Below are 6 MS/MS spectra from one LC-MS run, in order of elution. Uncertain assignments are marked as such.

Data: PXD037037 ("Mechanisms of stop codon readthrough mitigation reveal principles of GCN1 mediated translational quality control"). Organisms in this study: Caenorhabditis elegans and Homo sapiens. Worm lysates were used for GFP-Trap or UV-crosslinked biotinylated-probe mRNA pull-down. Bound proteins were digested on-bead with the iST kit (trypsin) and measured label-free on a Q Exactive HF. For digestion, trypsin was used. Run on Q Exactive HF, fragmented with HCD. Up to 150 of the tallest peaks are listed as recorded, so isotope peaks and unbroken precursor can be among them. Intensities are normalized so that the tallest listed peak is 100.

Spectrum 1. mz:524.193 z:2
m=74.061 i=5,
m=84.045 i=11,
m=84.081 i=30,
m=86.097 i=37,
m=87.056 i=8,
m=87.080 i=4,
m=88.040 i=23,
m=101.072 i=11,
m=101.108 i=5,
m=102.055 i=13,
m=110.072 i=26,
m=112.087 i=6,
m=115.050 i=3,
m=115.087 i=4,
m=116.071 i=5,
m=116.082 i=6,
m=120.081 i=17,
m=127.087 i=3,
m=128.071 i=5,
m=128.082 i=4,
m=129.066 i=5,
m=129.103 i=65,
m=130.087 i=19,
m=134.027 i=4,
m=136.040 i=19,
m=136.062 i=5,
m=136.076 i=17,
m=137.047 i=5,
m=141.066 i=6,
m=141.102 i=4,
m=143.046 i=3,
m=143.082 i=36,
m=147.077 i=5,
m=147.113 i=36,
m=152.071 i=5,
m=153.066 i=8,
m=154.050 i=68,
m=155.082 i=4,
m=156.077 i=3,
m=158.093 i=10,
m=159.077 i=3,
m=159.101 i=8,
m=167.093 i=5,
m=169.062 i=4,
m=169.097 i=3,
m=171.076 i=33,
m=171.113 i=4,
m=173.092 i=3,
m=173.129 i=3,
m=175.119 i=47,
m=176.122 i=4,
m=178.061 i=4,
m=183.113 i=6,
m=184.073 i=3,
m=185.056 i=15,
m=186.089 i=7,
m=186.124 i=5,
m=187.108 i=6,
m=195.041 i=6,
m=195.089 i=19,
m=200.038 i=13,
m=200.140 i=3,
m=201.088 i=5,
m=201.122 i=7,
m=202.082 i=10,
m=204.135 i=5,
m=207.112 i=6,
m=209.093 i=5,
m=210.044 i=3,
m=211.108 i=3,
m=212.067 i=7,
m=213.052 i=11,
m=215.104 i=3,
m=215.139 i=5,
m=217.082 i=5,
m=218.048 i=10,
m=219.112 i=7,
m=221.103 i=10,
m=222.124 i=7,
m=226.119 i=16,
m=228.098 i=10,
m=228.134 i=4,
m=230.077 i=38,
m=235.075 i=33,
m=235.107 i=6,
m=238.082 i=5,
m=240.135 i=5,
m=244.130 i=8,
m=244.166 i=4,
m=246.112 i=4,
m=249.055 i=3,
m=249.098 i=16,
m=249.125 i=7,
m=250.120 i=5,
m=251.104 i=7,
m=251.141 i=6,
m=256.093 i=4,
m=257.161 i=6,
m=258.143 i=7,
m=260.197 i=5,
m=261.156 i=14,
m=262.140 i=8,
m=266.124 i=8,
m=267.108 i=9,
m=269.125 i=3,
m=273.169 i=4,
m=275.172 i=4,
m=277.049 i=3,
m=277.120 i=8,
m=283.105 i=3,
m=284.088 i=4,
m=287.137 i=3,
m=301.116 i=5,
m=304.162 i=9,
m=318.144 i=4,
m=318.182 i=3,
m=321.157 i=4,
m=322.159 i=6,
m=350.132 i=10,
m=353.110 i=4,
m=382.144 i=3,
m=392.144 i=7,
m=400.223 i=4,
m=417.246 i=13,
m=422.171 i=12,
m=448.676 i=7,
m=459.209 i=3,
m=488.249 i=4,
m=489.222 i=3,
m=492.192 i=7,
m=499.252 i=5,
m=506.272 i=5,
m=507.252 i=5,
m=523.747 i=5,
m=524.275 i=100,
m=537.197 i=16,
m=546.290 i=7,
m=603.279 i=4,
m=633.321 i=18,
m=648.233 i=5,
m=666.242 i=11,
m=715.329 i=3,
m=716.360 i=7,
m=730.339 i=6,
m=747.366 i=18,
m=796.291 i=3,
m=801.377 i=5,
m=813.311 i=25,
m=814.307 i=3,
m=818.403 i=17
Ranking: {"SM[Oxidation]FEDC[Carbamidomethyl]N[Deamidated]K": "fairly confident, 90%"}
PTMs: oxidation on M2, carbamidomethylation on C6 and deamidation on N7 | Intensity explained: 26% | From protein: ATP synthase F(0) complex subunit B2, mitochondrial (asb-2, Q19126) | Organism: Caenorhabditis elegans | Neutral mass: 1046.371 Da
Ion assignments: imm(E-H2O) (84.045), imm(K-NH3) (84.081), imm(D) (88.040), imm(K) (101.108), imm(E) (102.055), imm(F) (120.081), y1-H2O (129.103), y1-NH3 (130.087), y1 (147.113), b2-CH4SO (171.076), b2 (235.075), y2-H2O (244.130), y2 (262.140), b3-CH4SO (318.144), b3 (382.144), y3 (422.171), prec-CH4SO 2+ (492.192), y4 (537.197), y5-H2O (648.233), y5 (666.242), y6 (813.311), y6 isotope (814.307)

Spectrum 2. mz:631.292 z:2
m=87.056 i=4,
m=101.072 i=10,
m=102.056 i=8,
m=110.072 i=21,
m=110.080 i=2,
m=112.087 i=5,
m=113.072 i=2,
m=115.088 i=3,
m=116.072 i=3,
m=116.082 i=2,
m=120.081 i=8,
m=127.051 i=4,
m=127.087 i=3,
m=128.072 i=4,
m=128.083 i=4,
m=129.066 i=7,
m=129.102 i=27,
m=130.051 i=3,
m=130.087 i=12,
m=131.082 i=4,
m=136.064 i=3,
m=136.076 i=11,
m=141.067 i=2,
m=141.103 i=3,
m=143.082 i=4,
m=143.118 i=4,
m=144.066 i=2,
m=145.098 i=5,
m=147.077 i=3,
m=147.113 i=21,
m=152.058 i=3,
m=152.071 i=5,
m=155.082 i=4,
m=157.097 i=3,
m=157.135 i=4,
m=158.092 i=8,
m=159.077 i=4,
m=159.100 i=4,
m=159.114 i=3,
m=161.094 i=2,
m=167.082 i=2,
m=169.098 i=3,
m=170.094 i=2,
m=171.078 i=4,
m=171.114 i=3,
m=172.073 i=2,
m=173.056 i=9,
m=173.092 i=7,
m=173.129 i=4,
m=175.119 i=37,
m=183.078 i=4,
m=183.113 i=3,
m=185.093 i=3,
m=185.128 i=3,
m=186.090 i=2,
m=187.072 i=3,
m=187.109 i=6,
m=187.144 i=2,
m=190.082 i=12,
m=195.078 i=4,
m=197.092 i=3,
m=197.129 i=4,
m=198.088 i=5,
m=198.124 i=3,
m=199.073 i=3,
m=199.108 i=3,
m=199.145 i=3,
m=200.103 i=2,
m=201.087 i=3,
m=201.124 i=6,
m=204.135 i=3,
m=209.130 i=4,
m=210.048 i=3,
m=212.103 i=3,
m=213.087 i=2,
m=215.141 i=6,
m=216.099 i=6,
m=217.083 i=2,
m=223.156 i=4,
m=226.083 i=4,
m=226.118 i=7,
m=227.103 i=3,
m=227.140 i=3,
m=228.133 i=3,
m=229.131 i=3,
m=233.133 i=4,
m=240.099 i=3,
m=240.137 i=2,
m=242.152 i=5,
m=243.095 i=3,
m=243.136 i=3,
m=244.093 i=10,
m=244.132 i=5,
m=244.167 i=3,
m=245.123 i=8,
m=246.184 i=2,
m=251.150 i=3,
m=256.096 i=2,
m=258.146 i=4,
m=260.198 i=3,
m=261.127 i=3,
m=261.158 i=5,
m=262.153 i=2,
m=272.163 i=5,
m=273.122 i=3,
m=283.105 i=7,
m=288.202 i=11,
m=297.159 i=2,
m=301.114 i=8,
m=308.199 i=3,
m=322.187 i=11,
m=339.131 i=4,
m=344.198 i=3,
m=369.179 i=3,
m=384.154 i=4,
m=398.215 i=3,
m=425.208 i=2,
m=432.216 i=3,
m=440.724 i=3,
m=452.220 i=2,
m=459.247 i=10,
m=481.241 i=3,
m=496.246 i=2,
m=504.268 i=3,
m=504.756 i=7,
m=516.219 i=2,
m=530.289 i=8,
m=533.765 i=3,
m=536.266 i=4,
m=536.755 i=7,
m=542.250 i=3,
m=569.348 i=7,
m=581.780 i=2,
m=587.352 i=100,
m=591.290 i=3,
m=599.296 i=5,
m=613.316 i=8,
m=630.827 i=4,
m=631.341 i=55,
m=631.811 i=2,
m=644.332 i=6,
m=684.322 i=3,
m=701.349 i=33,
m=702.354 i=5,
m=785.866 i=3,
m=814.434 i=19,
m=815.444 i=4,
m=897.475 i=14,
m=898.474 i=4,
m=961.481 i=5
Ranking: {"GN[Deamidated]QM[Oxidation]LGNAHFR": "fairly confident, 95%"}
PTMs: deamidation on N2 and oxidation on M4 | Intensity explained: 28% | From protein: Large ribosomal subunit protein eL13 (rpl-13, P91128) | Organism: Caenorhabditis elegans | Neutral mass: 1260.569 Da
Ion assignments: imm(N) (87.056), imm(Q) (101.072), imm(H) (110.072), imm(R-NH3) (112.087), imm(F) (120.081), y1-NH3 (158.092), b2 (173.056), y1 (175.119), a3 (273.122), b3-H2O (283.105), b3 (301.114), y2 (322.187), b4-CH4SO (384.154), y3 (459.247), y8 2+ (481.241), y4 (530.289), y9-NH3 2+ (536.755), prec-CH4SO 2+ (599.296), y5 (644.332), y6-NH3 (684.322), y6 (701.349), y6 isotope (702.354), y7 (814.434), y7 isotope (815.444), y8-CH4SO (897.475), y8-CH4SO isotope (898.474), y8 (961.481)

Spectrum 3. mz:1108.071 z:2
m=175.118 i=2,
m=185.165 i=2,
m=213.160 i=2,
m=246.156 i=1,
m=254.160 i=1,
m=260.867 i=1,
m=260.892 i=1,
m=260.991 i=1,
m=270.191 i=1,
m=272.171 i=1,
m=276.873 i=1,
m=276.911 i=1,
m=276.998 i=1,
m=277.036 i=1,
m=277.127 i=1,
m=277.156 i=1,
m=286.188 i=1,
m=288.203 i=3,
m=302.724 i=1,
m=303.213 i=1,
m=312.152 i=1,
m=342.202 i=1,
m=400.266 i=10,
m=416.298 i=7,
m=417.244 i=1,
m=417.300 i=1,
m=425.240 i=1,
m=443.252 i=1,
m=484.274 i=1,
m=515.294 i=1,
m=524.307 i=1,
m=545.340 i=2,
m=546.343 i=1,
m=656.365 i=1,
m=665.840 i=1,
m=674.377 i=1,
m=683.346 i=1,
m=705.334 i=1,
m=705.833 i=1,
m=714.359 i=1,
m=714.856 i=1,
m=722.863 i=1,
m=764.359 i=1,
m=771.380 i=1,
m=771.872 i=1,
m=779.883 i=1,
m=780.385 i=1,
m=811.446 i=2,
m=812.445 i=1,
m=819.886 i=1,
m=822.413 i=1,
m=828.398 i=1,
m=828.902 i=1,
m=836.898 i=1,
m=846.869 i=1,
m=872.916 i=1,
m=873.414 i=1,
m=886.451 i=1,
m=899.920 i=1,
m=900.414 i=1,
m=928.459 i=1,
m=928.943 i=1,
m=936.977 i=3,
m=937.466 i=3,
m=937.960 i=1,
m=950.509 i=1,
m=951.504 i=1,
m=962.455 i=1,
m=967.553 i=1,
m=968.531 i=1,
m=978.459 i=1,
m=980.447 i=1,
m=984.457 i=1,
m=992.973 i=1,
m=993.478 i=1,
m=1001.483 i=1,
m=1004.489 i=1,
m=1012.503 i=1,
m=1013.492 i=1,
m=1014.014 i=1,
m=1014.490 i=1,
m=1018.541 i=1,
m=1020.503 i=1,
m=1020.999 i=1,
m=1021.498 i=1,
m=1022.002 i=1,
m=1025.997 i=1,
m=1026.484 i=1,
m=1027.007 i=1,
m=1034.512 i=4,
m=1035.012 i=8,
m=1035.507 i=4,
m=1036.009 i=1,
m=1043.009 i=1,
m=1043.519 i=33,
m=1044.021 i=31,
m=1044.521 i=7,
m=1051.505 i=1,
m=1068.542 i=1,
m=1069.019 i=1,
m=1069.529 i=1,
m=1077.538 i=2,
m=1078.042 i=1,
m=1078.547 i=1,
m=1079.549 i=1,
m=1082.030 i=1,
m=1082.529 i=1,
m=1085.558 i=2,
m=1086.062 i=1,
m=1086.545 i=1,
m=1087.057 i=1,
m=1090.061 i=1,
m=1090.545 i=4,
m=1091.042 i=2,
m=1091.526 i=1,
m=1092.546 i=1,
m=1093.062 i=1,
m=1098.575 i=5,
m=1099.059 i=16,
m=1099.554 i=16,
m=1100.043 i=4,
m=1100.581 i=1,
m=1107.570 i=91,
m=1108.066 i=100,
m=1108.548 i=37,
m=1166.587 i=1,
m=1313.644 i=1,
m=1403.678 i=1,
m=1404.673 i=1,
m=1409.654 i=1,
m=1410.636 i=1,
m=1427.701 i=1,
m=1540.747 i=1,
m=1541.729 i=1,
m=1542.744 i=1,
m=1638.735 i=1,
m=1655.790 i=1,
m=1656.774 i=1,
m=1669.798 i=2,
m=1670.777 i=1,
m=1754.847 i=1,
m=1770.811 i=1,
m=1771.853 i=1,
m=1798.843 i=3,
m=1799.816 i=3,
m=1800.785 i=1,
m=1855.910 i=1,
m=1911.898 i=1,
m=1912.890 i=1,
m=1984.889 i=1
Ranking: {"LVETVNNNFSERHEEIRK selected as M+1": "confident, 99%"}
PTMs: none | Intensity explained: 62% | From protein: Large ribosomal subunit protein eL8 (rpl-7A, Q966C6) | Organism: Caenorhabditis elegans | Neutral mass: 2214.127 Da (M+1 peak)
Ion assignments: a2 (185.165), b2 (213.160), int(IR) (270.191), y2-NH3 (286.188), y2 (303.213), b3 (342.202), y3 (416.298), y3 isotope (417.300), b4-H2O (425.240), b4 (443.252), b5-H2O (524.307), y4 (545.340), y4 isotope (546.343), b6 (656.365), y10 2+ (665.840), y5 (674.377), y11-NH3 2+ (714.359), y11-NH3 2+ isotope (714.856), y11 2+ (722.863), y12-NH3 2+ (771.380), y12 2+ (779.883), y12 2+ isotope (780.385), y6 (811.446), y6 isotope (812.445), y13-NH3 2+ (828.398), y13-NH3 2+ isotope (828.902), y13 2+ (836.898), y14 2+ (886.451), b15 2+ (899.920), b15 2+ isotope (900.414), y15-NH3 2+ (928.459), y15 2+ (936.977), y7-NH3 (950.509), y7-NH3 isotope (951.504), y7 (967.553), y16-NH3 2+ (992.973), y16-NH3 2+ isotope (993.478), y16 2+ (1001.483), b9-H2O (1013.492), b9-H2O isotope (1014.490), b17-NH3 2+ (1025.997), b17 2+ (1034.512), b17 2+ isotope (1035.012), b17 2+ 2nd isotope (1035.507), b17 2+ 3rd isotope (1036.009), y8-NH3 (1079.549), prec-H2O 2+ (1098.575), prec-NH3 2+ (1099.059), prec-NH3 2+ isotope (1099.554), prec 2+ (1107.570), prec 2+ isotope (1108.066), y9-NH3 (1166.587), y10-NH3 (1313.644), b12 (1403.678), b12 isotope (1404.673), y11-NH3 (1427.701), b13 (1540.747), y12-NH3 (1541.729), y12-NH3 isotope (1542.744), y13-NH3 (1655.790), b14 (1669.798), y14-NH3 (1754.847), y14 (1771.853), b15 (1798.843), y15-NH3 (1855.910), b16 (1911.898), b16 isotope (1912.890)

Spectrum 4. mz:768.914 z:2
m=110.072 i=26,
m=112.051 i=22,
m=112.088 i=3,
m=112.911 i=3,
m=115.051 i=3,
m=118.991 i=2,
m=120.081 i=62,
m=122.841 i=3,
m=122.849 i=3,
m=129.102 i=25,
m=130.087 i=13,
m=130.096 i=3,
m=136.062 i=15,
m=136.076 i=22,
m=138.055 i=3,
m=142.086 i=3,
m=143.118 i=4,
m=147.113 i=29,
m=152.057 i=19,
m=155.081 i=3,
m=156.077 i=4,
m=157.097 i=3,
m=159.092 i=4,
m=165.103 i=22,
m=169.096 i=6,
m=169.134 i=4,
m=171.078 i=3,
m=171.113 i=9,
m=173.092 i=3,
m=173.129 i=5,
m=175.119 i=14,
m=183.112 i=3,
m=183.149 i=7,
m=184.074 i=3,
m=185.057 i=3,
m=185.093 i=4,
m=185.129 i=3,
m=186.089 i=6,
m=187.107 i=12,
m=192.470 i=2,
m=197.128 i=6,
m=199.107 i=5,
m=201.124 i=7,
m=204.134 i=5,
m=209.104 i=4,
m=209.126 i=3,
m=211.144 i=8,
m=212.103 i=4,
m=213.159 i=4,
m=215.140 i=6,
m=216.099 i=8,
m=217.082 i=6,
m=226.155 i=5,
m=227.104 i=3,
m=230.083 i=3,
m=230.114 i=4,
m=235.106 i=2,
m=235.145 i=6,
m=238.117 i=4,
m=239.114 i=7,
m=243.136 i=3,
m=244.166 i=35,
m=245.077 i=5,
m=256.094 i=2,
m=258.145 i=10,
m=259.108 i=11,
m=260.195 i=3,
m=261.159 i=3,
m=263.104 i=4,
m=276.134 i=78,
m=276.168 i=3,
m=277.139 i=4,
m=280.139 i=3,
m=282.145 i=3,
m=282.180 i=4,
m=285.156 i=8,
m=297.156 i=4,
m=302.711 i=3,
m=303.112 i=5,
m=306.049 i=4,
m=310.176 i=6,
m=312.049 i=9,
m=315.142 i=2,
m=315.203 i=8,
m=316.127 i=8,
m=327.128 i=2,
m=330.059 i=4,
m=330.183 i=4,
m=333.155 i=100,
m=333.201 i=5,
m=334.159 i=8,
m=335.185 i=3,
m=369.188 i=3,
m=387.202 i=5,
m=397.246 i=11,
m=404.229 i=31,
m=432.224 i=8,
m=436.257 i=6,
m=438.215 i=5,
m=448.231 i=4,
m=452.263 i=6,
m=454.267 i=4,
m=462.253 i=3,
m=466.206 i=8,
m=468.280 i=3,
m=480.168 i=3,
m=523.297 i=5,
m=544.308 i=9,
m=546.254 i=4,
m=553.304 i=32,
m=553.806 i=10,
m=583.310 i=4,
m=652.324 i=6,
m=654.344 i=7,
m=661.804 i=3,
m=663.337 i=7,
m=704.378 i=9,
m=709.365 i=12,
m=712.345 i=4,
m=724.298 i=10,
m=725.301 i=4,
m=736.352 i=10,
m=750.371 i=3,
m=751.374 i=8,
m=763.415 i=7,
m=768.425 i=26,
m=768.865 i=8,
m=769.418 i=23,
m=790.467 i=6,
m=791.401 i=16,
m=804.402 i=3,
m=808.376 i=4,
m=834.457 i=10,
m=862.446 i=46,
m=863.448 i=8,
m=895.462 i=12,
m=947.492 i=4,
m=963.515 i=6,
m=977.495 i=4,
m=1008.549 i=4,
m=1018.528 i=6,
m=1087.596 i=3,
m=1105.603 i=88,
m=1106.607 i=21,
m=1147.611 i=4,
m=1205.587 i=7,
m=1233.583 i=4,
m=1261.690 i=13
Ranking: {"FQGVPLK[Carboxymethyl]GEAHAPK": "leaning, 75%", "none of these": "doubtful, 25%"}
Neutral mass: 1535.813 Da
Ion assignments: imm(H) (110.072), imm(F) (120.081), y1-H2O (129.102), y1-NH3 (130.087), y1 (147.113), int(GV) (157.097), int(AP) (169.096), int(VP-CO) (169.134), int(PL-CO) (183.149), int(QG) (186.089), int(VP) (197.128), int(AH) (209.104), int(PL) (211.144), y2-H2O (226.155), y2 (244.166), b2-NH3 (259.108), b2 (276.134), b2 isotope (277.139), int(AHA) (280.139), int(QGV) (285.156), b3-H2O (315.142), y3 (315.203), b3-NH3 (316.127), b3 (333.155), b3 isotope (334.159), int(PLK[Carboxymethyl]) (397.246), a4 (404.229), b4 (432.224), y8 2+ (448.231), y4 (452.263), int(PLK[Carboxymethyl]G) (454.267), y5 (523.297), y10 2+ (553.304), y10 2+ isotope (553.806), int(PLK[Carboxymethyl]GE) (583.310), int(PLK[Carboxymethyl]GEA) (654.344), y7 (709.365), y8 (895.462), y9 (1008.549), y10-H2O (1087.596), y10 (1105.603), y10 isotope (1106.607), b11-NH3 (1205.587), y12 (1261.690)

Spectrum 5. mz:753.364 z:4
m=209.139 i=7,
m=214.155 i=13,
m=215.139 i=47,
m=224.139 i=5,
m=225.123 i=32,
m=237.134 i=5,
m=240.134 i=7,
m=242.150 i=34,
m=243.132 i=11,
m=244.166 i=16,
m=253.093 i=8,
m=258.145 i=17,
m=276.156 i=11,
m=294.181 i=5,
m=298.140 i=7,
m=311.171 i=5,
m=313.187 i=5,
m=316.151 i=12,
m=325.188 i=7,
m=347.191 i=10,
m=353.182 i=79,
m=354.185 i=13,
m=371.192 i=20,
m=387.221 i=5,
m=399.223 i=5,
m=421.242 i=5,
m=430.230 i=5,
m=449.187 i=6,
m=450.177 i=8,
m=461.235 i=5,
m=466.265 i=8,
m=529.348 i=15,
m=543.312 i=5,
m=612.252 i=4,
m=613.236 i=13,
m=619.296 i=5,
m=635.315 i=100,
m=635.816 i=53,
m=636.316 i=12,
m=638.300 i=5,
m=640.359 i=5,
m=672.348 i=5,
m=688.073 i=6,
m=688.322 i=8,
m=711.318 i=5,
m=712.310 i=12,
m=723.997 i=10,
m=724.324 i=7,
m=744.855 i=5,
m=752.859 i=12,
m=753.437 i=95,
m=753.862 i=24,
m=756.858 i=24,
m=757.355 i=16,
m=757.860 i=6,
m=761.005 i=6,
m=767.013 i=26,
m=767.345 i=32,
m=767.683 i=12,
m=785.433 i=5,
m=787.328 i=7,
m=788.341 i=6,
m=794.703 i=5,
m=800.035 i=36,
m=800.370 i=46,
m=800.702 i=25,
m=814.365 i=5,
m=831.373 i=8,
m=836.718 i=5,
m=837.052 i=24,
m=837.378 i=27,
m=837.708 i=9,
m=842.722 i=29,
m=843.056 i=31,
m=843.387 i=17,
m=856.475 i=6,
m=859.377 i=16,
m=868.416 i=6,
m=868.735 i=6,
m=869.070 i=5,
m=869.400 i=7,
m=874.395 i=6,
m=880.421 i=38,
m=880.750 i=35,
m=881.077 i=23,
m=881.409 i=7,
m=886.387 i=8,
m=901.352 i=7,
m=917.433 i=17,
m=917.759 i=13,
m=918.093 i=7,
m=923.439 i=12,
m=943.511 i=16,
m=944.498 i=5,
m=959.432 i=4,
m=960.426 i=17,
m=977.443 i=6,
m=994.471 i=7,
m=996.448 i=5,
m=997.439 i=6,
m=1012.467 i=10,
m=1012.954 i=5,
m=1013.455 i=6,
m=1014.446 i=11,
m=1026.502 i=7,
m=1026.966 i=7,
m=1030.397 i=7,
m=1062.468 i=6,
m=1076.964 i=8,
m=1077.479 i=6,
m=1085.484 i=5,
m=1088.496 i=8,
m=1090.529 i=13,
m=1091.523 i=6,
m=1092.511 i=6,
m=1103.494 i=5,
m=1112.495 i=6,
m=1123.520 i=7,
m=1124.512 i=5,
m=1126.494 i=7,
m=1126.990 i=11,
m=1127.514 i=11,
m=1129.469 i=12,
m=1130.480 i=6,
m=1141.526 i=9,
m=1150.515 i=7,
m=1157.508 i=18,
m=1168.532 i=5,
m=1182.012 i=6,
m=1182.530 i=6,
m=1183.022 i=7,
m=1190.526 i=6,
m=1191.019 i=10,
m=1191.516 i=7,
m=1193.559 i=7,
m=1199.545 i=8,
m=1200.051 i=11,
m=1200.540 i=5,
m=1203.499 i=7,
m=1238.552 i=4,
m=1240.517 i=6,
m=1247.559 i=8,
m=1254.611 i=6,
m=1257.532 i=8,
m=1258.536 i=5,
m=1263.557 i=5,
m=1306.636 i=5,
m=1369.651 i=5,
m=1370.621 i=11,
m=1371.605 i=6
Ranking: {"ELQLQVEEEQRN[Deamidated]GADTREQFFNAEK selected as M+1": "fairly confident, 90%"}
PTMs: deamidation on N12 | Intensity explained: 50% | From protein: Myosin-4 (unc-54, P02566) | Organism: Caenorhabditis elegans | Neutral mass: 3009.427 Da (M+1 peak)
Ion assignments: int(LQ-CO) (214.155), a2 (215.139), b2-H2O (225.123), int(LQ) (242.150), b2 (243.132), y2-H2O (258.145), y2 (276.156), y3 (347.191), b3-H2O (353.182), b3-H2O isotope (354.185), b3 (371.192), y4 (461.235), b4-H2O (466.265), y10 2+ (635.315), y10 2+ isotope (635.816), y10 2+ 2nd isotope (636.316), y18 3+ (723.997), y13 2+ (756.858), y13 2+ isotope (757.355), y13 2+ 2nd isotope (757.860), y19 3+ (767.013), y19 3+ isotope (767.345), y19 3+ 2nd isotope (767.683), y20 3+ (800.035), y20 3+ isotope (800.370), y20 3+ 2nd isotope (800.702), y14 2+ (814.365), y21 3+ (842.722), y21 3+ isotope (843.056), y21 3+ 2nd isotope (843.387), y22 3+ (880.421), y22 3+ isotope (880.750), y22 3+ 2nd isotope (881.077), y22 3+ 3rd isotope (881.409), y8-H2O (994.471), y8 (1012.467), y18 2+ (1085.484), y20-NH3 2+ (1191.019), y20-NH3 2+ isotope (1191.516), y20 2+ (1199.545), y20 2+ isotope (1200.051)

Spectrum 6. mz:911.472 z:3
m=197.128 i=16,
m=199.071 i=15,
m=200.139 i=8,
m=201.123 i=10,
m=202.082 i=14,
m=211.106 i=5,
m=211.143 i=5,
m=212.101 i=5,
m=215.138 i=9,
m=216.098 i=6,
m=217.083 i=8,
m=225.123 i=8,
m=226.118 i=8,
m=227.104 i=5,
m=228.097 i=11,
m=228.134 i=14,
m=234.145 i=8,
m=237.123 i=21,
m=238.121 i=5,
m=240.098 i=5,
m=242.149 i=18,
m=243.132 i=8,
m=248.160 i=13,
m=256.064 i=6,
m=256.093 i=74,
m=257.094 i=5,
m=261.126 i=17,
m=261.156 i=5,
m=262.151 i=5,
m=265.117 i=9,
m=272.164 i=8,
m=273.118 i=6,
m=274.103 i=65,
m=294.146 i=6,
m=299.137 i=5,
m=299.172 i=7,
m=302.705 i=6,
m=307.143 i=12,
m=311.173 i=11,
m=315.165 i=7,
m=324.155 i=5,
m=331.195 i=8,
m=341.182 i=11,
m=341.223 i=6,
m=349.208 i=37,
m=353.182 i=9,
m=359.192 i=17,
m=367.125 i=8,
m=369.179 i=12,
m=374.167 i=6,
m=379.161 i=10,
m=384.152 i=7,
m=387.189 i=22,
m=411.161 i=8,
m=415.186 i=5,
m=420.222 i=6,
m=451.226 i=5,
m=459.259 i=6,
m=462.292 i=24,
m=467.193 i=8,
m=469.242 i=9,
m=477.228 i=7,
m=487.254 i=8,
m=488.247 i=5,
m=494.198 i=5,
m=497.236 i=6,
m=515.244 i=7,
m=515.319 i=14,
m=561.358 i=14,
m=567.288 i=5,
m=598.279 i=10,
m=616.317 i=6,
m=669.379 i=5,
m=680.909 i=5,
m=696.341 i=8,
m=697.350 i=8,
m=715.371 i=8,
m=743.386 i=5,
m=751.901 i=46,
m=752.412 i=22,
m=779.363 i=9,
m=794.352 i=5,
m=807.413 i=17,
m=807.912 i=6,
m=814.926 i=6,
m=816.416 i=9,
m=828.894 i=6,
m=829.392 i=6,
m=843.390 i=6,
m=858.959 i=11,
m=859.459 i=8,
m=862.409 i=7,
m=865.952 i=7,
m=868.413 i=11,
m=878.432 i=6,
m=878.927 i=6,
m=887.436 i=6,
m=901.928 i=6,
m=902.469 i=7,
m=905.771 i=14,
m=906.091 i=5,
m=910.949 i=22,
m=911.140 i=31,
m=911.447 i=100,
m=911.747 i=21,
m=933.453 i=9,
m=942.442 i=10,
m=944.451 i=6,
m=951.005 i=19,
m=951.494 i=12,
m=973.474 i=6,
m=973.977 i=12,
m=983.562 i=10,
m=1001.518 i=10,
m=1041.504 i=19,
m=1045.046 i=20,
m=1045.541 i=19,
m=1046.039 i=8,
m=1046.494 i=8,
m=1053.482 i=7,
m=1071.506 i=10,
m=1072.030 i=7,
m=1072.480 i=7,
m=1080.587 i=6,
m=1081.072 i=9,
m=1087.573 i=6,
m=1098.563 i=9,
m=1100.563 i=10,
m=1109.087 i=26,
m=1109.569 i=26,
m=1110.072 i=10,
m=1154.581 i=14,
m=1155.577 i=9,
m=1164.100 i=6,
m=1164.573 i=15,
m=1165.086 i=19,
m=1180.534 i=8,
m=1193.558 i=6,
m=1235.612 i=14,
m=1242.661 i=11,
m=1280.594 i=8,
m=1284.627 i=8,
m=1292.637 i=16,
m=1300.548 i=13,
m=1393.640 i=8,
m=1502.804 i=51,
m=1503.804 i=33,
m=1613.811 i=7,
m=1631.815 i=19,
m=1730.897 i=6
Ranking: {"GSELQGASTGLVEPLGHDGEHVVITTK selected as M+1": "confident, 99%"}
PTMs: none | Intensity explained: 44% | From protein: Pre-rRNA-processing protein pro-1 (pro-1, Q22006) | Organism: Caenorhabditis elegans | Neutral mass: 2731.394 Da (M+1 peak)
Ion assignments: int(IT-H2O) (197.128), int(SE-H2O) (199.071), int(PL) (211.143), int(IT) (215.138), int(GAS) (216.098), int(SE) (217.083), int(EL-H2O) (225.123), int(EP) (227.104), int(LQ) (242.149), int(EL) (243.132), y2 (248.160), b3-H2O (256.093), b3-H2O isotope (257.094), b3 (274.103), int(LQG) (299.172), y3-H2O (331.195), y3 (349.208), a4 (359.192), b4-H2O (369.179), b4 (387.189), y4 (462.292), b5-H2O (497.236), b5 (515.244), y5 (561.358), y14-NH3 2+ (743.386), y14 2+ (751.901), y15-H2O 2+ (807.413), y15-H2O 2+ isotope (807.912), y15 2+ (816.416), y16 2+ (865.952), y18 2+ (951.005), y9 (983.562), y19 2+ (1001.518), y20 2+ (1045.046), y20 2+ isotope (1045.541), y20 2+ 2nd isotope (1046.039), y10 (1098.563), b12 (1100.563), y22 2+ (1109.087), y23-H2O 2+ (1164.100), y23-NH3 2+ (1164.573), y11 (1235.612), b26-NH3 2+ (1284.627), y12 (1292.637), y14 (1502.804), y14 isotope (1503.804), y15-H2O (1613.811), y15 (1631.815), y16 (1730.897)